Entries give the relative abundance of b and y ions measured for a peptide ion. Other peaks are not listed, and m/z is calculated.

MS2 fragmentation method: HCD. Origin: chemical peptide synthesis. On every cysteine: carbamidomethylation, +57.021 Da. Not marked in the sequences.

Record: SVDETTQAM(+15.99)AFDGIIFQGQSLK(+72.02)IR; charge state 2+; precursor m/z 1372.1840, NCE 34
175.119;0.335 [y1]
187.108;0.072 [b2]
288.203;0.208 [y2]
302.135;0.121 [b3]
488.319;0.314 [y3]
532.225;0.081 [b5]
601.403;0.106 [y4]
688.435;0.291 [y5]
816.494;0.094 [y6]
832.368;0.195 [b8]
873.515;0.707 [y7]
1001.574;0.392 [y8]
1148.642;1.000 [y9]
1261.726;0.766 [y10]
1328.668;0.287 [y23^2]
1374.810;0.082 [y11]
1431.832;0.700 [y12]
1546.859;0.502 [y13]
1693.927;0.304 [y14]
1764.964;0.267 [y15]

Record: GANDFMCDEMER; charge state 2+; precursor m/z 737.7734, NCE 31
129.066;0.290 [b2]
175.119;0.416 [y1]
243.109;0.125 [b3]
304.162;0.111 [y2]
358.136;0.325 [b4]
435.202;0.235 [y3]
485.675;0.024 [y7^2]
505.204;0.115 [b5]
559.209;0.030 [y8^2]
564.245;0.266 [y4]
636.245;0.008 [b6]
679.272;0.281 [y5]
796.275;0.011 [b7]
839.302;0.932 [y6]
970.343;1.000 [y7]
1040.345;0.001 [b9]
1117.411;0.522 [y8]
1232.438;0.292 [y9]
1346.481;0.071 [y10]

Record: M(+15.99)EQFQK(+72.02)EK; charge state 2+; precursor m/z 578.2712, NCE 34
147.113;0.279 [y1]
276.155;0.213 [y2]
277.085;0.272 [b2]
302.669;0.005 [y4^2]
376.203;0.017 [y5^2]
405.144;0.350 [b3]
440.697;0.005 [b6^2]
476.271;0.683 [y3]
552.212;0.057 [b4]
604.330;0.376 [y4]
680.271;0.033 [b5]
751.398;1.000 [y5]
879.457;0.501 [y6]
1008.500;0.245 [y7]

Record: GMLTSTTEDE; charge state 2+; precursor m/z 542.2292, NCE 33
148.060;0.837 [y1]
189.069;0.584 [b2]
263.087;1.000 [y2]
302.153;0.267 [b3]
392.130;0.077 [y3]
403.201;0.291 [b4]
490.233;0.038 [b5]
493.178;0.113 [y4]
594.225;0.036 [y5]

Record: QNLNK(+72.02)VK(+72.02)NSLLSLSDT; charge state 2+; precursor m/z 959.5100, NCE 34
120.066;0.228 [y1]
235.092;0.307 [y2]
243.109;0.321 [b2]
322.124;0.321 [y3]
356.193;0.346 [b3]
435.209;0.208 [y4]
470.236;0.335 [b4]
522.241;0.143 [y5]
542.293;0.392 [b8^2]
585.809;0.770 [b9^2]
635.325;0.204 [y6]
642.351;0.065 [b10^2]
670.352;0.531 [b5]
742.409;0.054 [b12^2]
769.420;1.000 [b6]
969.536;0.544 [b7]
1083.579;0.193 [b8]
1170.611;0.362 [b9]
1248.668;0.123 [y11]
1283.695;0.193 [b10]
1396.779;0.054 [b11]

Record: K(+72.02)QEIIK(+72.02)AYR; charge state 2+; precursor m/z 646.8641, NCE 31
175.119;0.604 [y1]
329.182;0.468 [b2]
338.182;0.249 [y2]
361.713;0.019 [y5^2]
409.219;0.245 [y3]
442.758;0.005 [b6^2]
458.225;0.440 [b3]
478.277;0.029 [b7^2]
571.309;0.159 [b4]
609.336;0.256 [y4]
684.393;0.086 [b5]
722.420;0.367 [y5]
835.504;0.351 [y6]
955.546;0.008 [b7]
964.546;1.000 [y7]
1092.605;0.356 [y8]

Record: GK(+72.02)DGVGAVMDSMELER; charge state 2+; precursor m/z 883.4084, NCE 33
175.119;0.178 [y1]
258.145;0.219 [b2]
304.162;0.045 [y2]
373.172;0.198 [b3]
417.246;0.083 [y3]
430.193;0.077 [b4]
444.218;0.009 [b9^2]
529.262;0.045 [b5]
546.288;0.042 [y4]
657.320;0.035 [b7]
677.329;0.030 [y5]
756.389;0.010 [b8]
764.361;0.327 [y6]
879.388;0.153 [y7]
1010.428;0.396 [y8]
1109.497;0.305 [y9]
1180.534;0.160 [y10]
1220.529;0.025 [b12]
1237.555;1.000 [y11]
1336.624;0.093 [y12]
1393.645;0.160 [y13]
1508.672;0.190 [y14]

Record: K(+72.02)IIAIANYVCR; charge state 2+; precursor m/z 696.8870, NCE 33
175.119;0.175 [y1]
314.207;1.000 [b2]
427.292;0.472 [b3]
434.218;0.020 [y3]
498.329;0.270 [b4]
611.413;0.022 [b5]